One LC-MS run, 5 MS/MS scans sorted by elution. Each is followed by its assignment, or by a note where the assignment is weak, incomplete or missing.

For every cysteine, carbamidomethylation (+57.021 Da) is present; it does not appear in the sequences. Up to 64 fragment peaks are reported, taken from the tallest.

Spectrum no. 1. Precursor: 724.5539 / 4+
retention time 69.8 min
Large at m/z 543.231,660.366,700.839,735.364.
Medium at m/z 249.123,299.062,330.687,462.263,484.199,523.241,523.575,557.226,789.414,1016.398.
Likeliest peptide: EFDKNDSES(ph)PVPS(ph)EKEQEPTTVSR
Probability: 45%
Other contenders: EFDKNDS(ph)ESPVPS(ph)EKEQEPTTVSR [10%]
Measured neutral mass: 2894.186 Da
Fragment assignments, assuming the first: 735.364 y13-H3PO4++, 660.366 y6, 523.575 y13+++ isotope, 789.414 y7, 523.241 y13+++, 462.263 y4, 330.687 y6++, 249.123 a2

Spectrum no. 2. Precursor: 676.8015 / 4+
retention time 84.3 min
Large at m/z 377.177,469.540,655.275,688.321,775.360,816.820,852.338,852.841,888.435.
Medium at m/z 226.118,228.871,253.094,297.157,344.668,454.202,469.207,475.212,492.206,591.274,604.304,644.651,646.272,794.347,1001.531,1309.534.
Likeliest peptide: DHDQERQETST(ph)PQAILSPVDSDR
Probability: 50%
Other contenders: DHDQERQETS(ph)TPQAILSPVDSDR [20%]; DHDQERQET(ph)STPQAILSPVDSDR [20%]
Measured neutral mass: 2703.177 Da
Fragment assignments, assuming the first: 688.321 y6, 775.360 y7, 852.841 b14++ isotope, 852.338 b14++, 377.177 y3, 655.275 b11-H3PO4++, 816.820 b13++, 344.668 y6++, 226.118 internal PQ, 253.094 b2, 591.274 y5, 297.157 internal PQA, 1309.534 b11-H3PO4, 492.206 y4, 1001.531 y9

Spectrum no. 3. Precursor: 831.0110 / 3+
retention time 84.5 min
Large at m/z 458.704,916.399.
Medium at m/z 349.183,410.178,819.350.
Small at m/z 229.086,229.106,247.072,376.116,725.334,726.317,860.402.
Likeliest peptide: MDELEKYSSES(ph)PVPPEEDSSR
Probability: 60%
Other contenders: MDELEKYSS(ph)ESPVPPEEDSSR [10%]; MDELEKYS(ph)SESPVPPEEDSSR [10%]; MDELEKY(ph)SSESPVPPEEDSSR [5%]
Measured neutral mass: 2490.011 Da
Fragment assignments, assuming the first: 458.704 y8++, 916.399 y8, 819.350 y7, 349.183 y3, 410.178 y7++, 247.072 b2, 376.116 b3

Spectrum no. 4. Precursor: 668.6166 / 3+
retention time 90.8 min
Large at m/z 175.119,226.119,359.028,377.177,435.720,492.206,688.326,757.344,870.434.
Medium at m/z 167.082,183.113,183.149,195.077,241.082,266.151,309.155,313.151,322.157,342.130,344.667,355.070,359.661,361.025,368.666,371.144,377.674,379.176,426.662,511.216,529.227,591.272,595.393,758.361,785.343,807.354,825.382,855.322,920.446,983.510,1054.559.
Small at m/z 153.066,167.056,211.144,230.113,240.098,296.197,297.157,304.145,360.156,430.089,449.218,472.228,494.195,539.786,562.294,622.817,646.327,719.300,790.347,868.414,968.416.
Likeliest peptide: QETST(ph)PQAILS(ph)PVDSDR
Probability: 60%
Other contenders: QETS(ph)TPQAILS(ph)PVDSDR [35%]
Measured neutral mass: 2002.828 Da
Fragment assignments, assuming the first: 870.434 y8-H3PO4, 688.326 y6, 377.177 y3, 757.344 y7-H3PO4, 492.206 y4, 175.119 y1, 435.720 y8-H3PO4++, 226.119 internal PQ, 983.510 y9-H3PO4, 379.176 y7-H3PO4++, 591.272 y5, 1054.559 y10-H3PO4, 344.667 y6++, 342.130 b3-NH3, 529.227 b5-H3PO4, 855.322 y7, 241.082 b2-NH3, 360.156 y3-NH3, 968.416 y8, 297.157 internal PQA, 230.113 a2, 240.098 b2-H2O

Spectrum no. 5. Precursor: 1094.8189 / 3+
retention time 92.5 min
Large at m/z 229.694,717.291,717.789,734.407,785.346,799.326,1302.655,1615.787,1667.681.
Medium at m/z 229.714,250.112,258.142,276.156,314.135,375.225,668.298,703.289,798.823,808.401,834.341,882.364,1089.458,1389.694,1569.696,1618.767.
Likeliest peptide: SRS(ph)PSEHDISEQYAPESPVEQDPYVVEK
Probability: 55%
Other contenders: SRSPS(ph)EHDISEQYAPESPVEQDPYVVEK [15%]; SRSPSEHDIS(ph)EQYAPESPVEQDPYVVEK [10%]; S(ph)RSPSEHDISEQYAPESPVEQDPYVVEK [5%]
Measured neutral mass: 3281.435 Da
Fragment assignments, assuming the first: 734.407 y6, 1615.787 y14, 785.346 b14-H3PO4++, 1302.655 y11, 1667.681 b14, 717.789 b12++ isotope, 717.291 b12++, 668.298 b12-H3PO4++, 798.823 b13++, 1389.694 y12, 834.341 b14++, 1569.696 b14-H3PO4, 314.135 internal PSE, 808.401 y14++, 276.156 y2, 375.225 y3, 258.142 y2-H2O

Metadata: The sample comes from Caenorhabditis elegans. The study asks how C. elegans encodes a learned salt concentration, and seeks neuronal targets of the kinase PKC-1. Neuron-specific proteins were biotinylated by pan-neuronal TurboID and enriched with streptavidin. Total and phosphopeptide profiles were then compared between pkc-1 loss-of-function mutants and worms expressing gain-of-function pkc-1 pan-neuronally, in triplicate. Recorded for this sample: material: whole animals, neuronal proteins labelled by TurboID; genotype: pan-neuronal pkc-1(A160E) gain of function; pan-neuronal TurboID; time: young adult; extract: streptavidin-enriched proteins, phosphopeptides. The proteins were cleaved with trypsin. Fragmentation was carried out by HCD, with Q Exactive HF as the instrument.